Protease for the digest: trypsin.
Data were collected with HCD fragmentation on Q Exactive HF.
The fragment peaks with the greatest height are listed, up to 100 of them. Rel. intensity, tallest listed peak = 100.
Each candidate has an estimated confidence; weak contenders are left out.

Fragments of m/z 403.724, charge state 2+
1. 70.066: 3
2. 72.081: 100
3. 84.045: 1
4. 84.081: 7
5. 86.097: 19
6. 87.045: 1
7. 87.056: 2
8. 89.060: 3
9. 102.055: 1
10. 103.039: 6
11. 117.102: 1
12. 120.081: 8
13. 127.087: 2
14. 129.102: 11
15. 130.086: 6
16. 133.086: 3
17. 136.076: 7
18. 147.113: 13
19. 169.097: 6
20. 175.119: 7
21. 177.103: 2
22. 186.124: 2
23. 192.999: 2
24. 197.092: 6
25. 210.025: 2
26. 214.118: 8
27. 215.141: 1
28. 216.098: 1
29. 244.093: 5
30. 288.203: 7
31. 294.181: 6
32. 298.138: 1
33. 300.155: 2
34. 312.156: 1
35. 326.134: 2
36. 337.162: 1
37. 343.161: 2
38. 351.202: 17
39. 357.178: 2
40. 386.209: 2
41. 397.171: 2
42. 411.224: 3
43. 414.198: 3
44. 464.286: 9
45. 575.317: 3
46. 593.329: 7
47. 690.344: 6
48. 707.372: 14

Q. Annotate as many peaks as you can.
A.
ion	m/z
imm. V	72.081
imm. E-H2O	84.045
imm. K-NH3	84.081
imm. L/I	86.097
imm. N	87.056
imm. E	102.055
imm. F	120.081
y1-H2O	129.102
y1-NH3	130.086
y1	147.113
a2	186.124
b2-NH3	197.092
b2	214.118
NE-CO internal	216.098
NE internal	244.093
y2	294.181
ELG internal	300.155
b3-NH3	326.134
b3	343.161
y3	351.202
NEL internal	357.178
NELG internal	414.198
y4	464.286
y5-H2O	575.317
y5	593.329
y6-NH3	690.344
y6	707.372

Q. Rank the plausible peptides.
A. VNELGFK
Chance of being right: 99%
Runners-up: -

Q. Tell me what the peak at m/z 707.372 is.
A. The peak at m/z 707.372 belongs to y6, i.e. the last 6 residues (NELGFK), charge 1+.